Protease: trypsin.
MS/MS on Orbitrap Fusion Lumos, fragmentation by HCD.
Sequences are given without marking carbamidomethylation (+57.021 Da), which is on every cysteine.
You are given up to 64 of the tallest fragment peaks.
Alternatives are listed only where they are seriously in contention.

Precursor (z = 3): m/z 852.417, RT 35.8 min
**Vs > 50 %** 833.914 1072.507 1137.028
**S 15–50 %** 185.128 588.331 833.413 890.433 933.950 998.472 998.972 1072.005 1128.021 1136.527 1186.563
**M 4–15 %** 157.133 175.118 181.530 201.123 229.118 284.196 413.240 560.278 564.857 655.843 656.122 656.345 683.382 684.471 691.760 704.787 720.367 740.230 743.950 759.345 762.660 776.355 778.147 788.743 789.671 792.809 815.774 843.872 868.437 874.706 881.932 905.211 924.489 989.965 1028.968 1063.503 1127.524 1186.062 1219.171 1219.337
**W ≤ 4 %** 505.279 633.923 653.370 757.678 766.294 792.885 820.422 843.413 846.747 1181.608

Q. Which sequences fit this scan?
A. ALVEFESNPEETREPGSPPSVQR, probability 0.99

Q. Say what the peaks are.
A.
m/z 157.133: a2
m/z 175.118: y1
m/z 185.128: b2
m/z 284.196: b3
m/z 413.240: b4
m/z 655.843: y12²⁺
m/z 656.345: y12²⁺ 13C
m/z 683.382: y6
m/z 720.367: y13²⁺
m/z 833.413: y15²⁺
m/z 833.914: y15²⁺ 13C
m/z 846.747: prec-NH3³⁺
m/z 890.433: b8
m/z 924.489: y9
m/z 933.950: y17²⁺
m/z 989.965: y18-NH3²⁺
m/z 998.472: y18²⁺
m/z 998.972: y18²⁺ 13C
m/z 1072.005: y19²⁺
m/z 1072.507: y19²⁺ 13C
m/z 1127.524: y20-H2O²⁺
m/z 1128.021: y20-NH3²⁺
m/z 1136.527: y20²⁺
m/z 1186.062: y21²⁺
m/z 1186.563: y21²⁺ 13C